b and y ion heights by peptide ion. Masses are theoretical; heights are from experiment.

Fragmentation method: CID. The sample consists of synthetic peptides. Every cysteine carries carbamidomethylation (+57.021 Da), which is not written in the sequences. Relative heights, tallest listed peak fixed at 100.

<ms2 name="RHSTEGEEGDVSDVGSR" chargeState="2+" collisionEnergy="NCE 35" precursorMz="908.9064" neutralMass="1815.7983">
<mz_values>262.151 294.167 319.172 381.199 418.241 446.212 482.247 510.733 533.268 549.726 575.255 599.260 611.290 620.300 642.776 668.287 668.311 719.368 762.326 778.335 797.354 821.851 830.856 834.395 891.417 926.396 983.418 1020.459 1098.445 1149.502 1197.513 1206.523 1284.545 1335.566 1399.572 1436.614 1498.641 1523.646 1555.662 1642.694 1660.704</mz_values>
<intensity_values>1 2 6 1 97 1 2 1 5 3 1 1 20 4 1 4 4 100 1 1 21 2 7 2 57 20 1 17 98 1 7 27 2 3 78 1 3 8 2 3 8</intensity_values>
<ann>"y2" "b2" "y3" "b3" "y4" "y9++" "b4" "y10++" "y5" "b10++" "y11++" "b11++" "b5" "y6" "b12++" "y13++" "b6" "y7" "y15++" "b15++" "b7" "b16++" "y16++" "y8" "y9" "b8" "b9" "y10" "b10" "y11" "b11" "y12" "b12" "y13" "b13" "y14" "b14" "y15" "b15" "b16" "y16"</ann>
</ms2>

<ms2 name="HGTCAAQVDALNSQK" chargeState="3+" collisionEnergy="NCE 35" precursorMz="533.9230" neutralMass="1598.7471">
<mz_values>195.088 228.587 264.105 275.171 295.169 296.135 299.624 330.687 362.203 363.653 388.201 413.187 437.735 456.166 470.701 476.246 501.764 506.219 527.203 537.283 562.761 589.330 598.240 619.783 652.817 660.367 663.299 703.341 726.299 727.328 775.394 825.367 874.463 940.394 1002.521 1011.431 1073.559 1124.515 1238.558</mz_values>
<intensity_values>1 2 9 2 1 1 48 3 14 44 10 100 21 7 25 37 16 45 38 1 23 29 27 13 1 19 9 1 63 31 63 9 28 4 4 9 1 1 1</intensity_values>
<ann>"b2" "b4++" "b5++" "y2" "y5++" "b3" "b6++" "y6++" "y3" "b7++" "y7++" "b8++" "y8++" "b4" "b9++" "y4" "y9++" "b10++" "b5" "y10++" "b11++" "y5" "b6" "b12++" "y12++" "y6" "b13++" "y13++" "b7" "b14++" "y7" "b8" "y8" "b9" "y9" "b10" "y10" "b11" "b12"</ann>
</ms2>

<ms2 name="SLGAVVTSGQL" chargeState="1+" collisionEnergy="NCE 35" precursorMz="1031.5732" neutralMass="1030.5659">
<mz_values>317.182 329.182 404.214 428.250 505.262 527.319 604.330 628.366 703.398 715.398 772.420 774.436 831.457 900.479 944.541</mz_values>
<intensity_values>1 1 2 9 27 17 31 17 9 18 16 2 17 100 1</intensity_values>
<ann>"y3" "b4" "y4" "b5" "y5" "b6" "y6" "b7" "y7" "b8" "b9" "y8" "y9" "b10" "y10"</ann>
</ms2>

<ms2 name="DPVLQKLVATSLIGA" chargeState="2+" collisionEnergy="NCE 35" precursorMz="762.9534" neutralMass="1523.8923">
<mz_values>260.160 312.155 373.245 397.742 425.239 447.276 460.277 533.319 553.298 561.324 576.835 607.379 632.361 633.377 681.393 689.919 705.440 718.430 731.430 794.477 844.514 893.545 964.583 972.609 1065.630 1100.667 1152.662 1213.751 1265.746 1312.820 1378.830</mz_values>
<intensity_values>5 4 5 1 4 1 18 2 9 17 5 6 35 45 22 82 12 100 28 9 3 50 32 6 43 4 5 3 13 1 1</intensity_values>
<ann>"y3" "b3" "y4" "b7++" "b4" "b8++" "y5" "b10++" "b5" "y6" "b11++" "y12++" "y7" "b12++" "b6" "b13++" "y14++" "b14++" "y8" "b7" "y9" "b8" "b9" "y10" "b10" "y11" "b11" "y12" "b12" "y13" "b13"</ann>
</ms2>

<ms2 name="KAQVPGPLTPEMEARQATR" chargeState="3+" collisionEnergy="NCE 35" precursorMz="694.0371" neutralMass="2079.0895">
<mz_values>200.139 214.137 276.167 291.174 316.185 328.198 347.204 351.704 396.242 416.225 427.266 475.262 481.745 495.293 524.319 546.267 559.814 581.341 594.793 625.334 631.363 645.317 678.393 689.855 702.401 725.374 750.385 778.896 791.477 803.424 827.422 831.443 867.454 876.957 892.525 902.972 940.986 953.496 962.484 976.505 989.578 1091.526 1118.620 1188.579 1289.627 1378.703 1402.711 1499.763 1556.785 1605.842</mz_values>
<intensity_values>1 1 1 1 1 1 1 1 1 1 6 1 3 1 1 1 1 1 1 1 1 2 1 1 1 1 2 4 1 1 100 1 2 9 1 1 5 2 1 14 1 1 1 1 1 1 1 1 1 1</intensity_values>
<ann>"b2" "b4++" "y2" "b6++" "y5++" "b3" "y3" "y6++" "b8++" "y7++" "b4" "y4" "y8++" "b10++" "b5" "y9++" "b11++" "b6" "y10++" "b12++" "y5" "y11++" "b7" "b13++" "y6" "b14++" "y13++" "y14++" "b8" "b15++" "y15++" "y7" "b16++" "y16++" "b9" "b17++" "y17++" "b18++" "y8" "y18++" "b10" "y9" "b11" "y10" "y11" "b13" "y12" "y13" "y14" "b15"</ann>
</ms2>